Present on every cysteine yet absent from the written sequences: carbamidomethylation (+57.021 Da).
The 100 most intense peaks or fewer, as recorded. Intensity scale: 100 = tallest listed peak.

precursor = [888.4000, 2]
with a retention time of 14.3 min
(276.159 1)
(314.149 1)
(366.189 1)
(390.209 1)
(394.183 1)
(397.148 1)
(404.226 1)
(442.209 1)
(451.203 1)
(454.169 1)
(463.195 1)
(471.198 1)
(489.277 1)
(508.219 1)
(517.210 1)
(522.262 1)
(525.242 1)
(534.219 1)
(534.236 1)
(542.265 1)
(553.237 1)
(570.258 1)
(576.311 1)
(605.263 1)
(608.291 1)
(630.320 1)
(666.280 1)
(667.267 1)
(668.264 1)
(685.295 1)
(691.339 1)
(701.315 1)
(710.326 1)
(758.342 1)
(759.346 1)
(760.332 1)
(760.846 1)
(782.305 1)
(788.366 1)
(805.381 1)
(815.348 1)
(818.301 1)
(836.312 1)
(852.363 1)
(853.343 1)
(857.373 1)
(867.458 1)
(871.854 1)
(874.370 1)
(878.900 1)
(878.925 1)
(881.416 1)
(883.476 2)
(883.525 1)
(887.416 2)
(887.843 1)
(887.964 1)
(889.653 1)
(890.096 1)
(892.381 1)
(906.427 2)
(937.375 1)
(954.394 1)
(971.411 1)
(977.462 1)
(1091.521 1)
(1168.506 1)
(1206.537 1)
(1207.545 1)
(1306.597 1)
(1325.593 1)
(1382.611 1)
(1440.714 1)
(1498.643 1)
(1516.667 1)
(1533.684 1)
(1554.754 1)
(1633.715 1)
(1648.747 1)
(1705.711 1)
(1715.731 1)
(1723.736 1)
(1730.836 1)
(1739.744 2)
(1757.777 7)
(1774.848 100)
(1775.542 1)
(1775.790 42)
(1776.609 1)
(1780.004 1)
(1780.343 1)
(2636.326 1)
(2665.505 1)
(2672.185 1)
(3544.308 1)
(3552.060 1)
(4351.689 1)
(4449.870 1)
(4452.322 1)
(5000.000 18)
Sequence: QNNGGVDNATNDSVNTR
Confidence: 60%
Measured neutral mass: 1774.785 Da
Fragment assignments:
1775.79: parent
906.43: y8
805.38: y7
576.31: y5
853.34: b9-NH3
553.24: b6-NH3
454.17: b5-NH3
691.34: y6
977.46: y9
1533.68: y15
1206.54: y11
782.31: b8-NH3
1091.52: y10
390.21: y3
758.34: y15-H2O++
685.30: b7
489.28: y4
954.39: b10-NH3
1516.67: y15-NH3
667.27: b7-H2O
788.37: y7-NH3
971.41: b10
1207.55: y11 M+1
815.35: y16-H2O++
710.33: y14++
471.20: b5
397.15: b4-NH3
570.26: b6
852.36: b9-H2O
701.32: y14-H2O++
668.26: b7-H2O M+1
542.27: a6

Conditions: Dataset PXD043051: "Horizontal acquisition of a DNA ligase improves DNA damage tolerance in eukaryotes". Species sampled: Adineta vaga. Conditions of this sample: material: whole animal soluble protein extract. The proteins underwent trypsin digestion. The mass spectrometer was timsTOF Pro.